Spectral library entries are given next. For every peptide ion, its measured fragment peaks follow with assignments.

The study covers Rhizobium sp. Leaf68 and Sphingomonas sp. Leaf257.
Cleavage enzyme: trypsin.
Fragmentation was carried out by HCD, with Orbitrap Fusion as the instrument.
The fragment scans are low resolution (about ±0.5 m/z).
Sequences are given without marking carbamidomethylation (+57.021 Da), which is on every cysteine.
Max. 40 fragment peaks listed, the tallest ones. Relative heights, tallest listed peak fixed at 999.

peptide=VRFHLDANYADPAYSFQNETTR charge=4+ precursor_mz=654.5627
m=652.04;h=999 (b11++)
m=645.64;h=526
m=660.41;h=487
m=136.09;h=467 (immonium Y)
m=736.10;h=317 (b13++)
m=120.09;h=296 (immonium F)
m=620.31;h=295 (y5+)
m=477.48;h=290 (b8++)
m=661.41;h=252
m=558.90;h=247 (b9++)
m=748.36;h=208 (y6+)
m=643.28;h=203 (b11-NH3++ or b11-H2O++)
m=831.70;h=200 (y14++)
m=700.48;h=199 (b12++)
m=461.18;h=162
m=982.44;h=137 (y8+)
m=646.37;h=135
m=817.62;h=132 (b14++)
m=199.09;h=127
m=532.24;h=124
m=594.48;h=112 (b10++)
m=377.19;h=106 (y3+)
m=384.84;h=105 (b6++)
m=545.04;h=100
m=895.45;h=99 (y7+)
m=554.85;h=92
m=759.45;h=87
m=175.11;h=84 (y1+)
m=207.10;h=84
m=1016.57;h=83
m=621.25;h=83 (y5+ M+1)
m=830.60;h=83
m=171.16;h=80
m=169.08;h=79
m=749.40;h=78 (y6+ M+1)
m=731.36;h=77 (y6-NH3+)
m=264.13;h=74
m=346.19;h=73
m=276.16;h=72 (y2+)
m=247.09;h=72
Conf.: 99%

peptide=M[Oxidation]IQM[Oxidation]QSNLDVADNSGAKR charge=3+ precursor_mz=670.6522
m=818.49;h=999 (y8+)
m=233.12;h=907 (a2+)
m=747.40;h=535 (y7+)
m=649.25;h=481
m=673.91;h=473 (y13++)
m=625.31;h=469
m=546.45;h=415
m=867.40;h=411
m=811.56;h=406 (y15++)
m=834.79;h=400
m=489.78;h=396
m=573.24;h=394 (y11++)
m=632.36;h=391 (y6+)
m=643.51;h=367
m=431.24;h=364 (y4+)
m=554.51;h=362
m=169.06;h=357
m=843.43;h=354
m=389.19;h=351 (b3+)
m=734.53;h=345
m=175.12;h=344 (y1+)
m=410.09;h=343
m=866.63;h=335
m=578.05;h=334
m=819.47;h=325 (y8+ M+1)
m=459.23;h=324 (y9++)
m=129.09;h=318
m=538.28;h=313 (b9-H2O++)
m=555.65;h=312
m=238.11;h=310
m=666.22;h=291
m=439.64;h=284
m=581.62;h=279
m=729.50;h=274
m=665.09;h=269
m=737.87;h=269 (y14++ or b13-H2O++)
m=917.45;h=268 (y9+)
m=556.57;h=264
m=603.67;h=262
m=476.92;h=258
Conf.: 99%

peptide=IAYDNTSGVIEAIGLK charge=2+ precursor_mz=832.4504
m=136.01;h=999 (immonium Y)
m=986.69;h=679 (y10+)
m=185.17;h=658 (b2+)
m=899.61;h=563 (y9+)
m=317.20;h=555 (y3+)
m=743.45;h=464 (y7+)
m=157.13;h=445 (a2+)
m=987.59;h=425 (y10+ M+1)
m=501.37;h=403 (y5+)
m=630.39;h=326 (y6+)
m=744.50;h=288 (y7+ M+1)
m=900.56;h=272 (y9+ M+1)
m=430.32;h=270 (y4+)
m=147.07;h=216 (y1+)
m=279.11;h=211
m=631.49;h=197
m=350.14;h=191
m=303.20;h=168
m=592.66;h=167
m=1087.64;h=162 (y11+)
m=731.97;h=158
m=207.14;h=156
m=129.08;h=155 (y1-H2O+)
m=723.50;h=147
m=393.16;h=147
m=235.09;h=146
m=842.54;h=146 (y8+)
m=988.67;h=144
m=463.20;h=140 (b4+)
m=640.42;h=136
m=815.55;h=133
m=1088.61;h=133 (y11+ M+1)
m=722.69;h=122
m=318.14;h=120
m=661.33;h=118 (b6-NH3+)
m=535.58;h=112
m=547.26;h=111
m=502.35;h=108 (y5+ M+1)
m=464.17;h=105
m=348.18;h=105 (b3+)
Conf.: 99%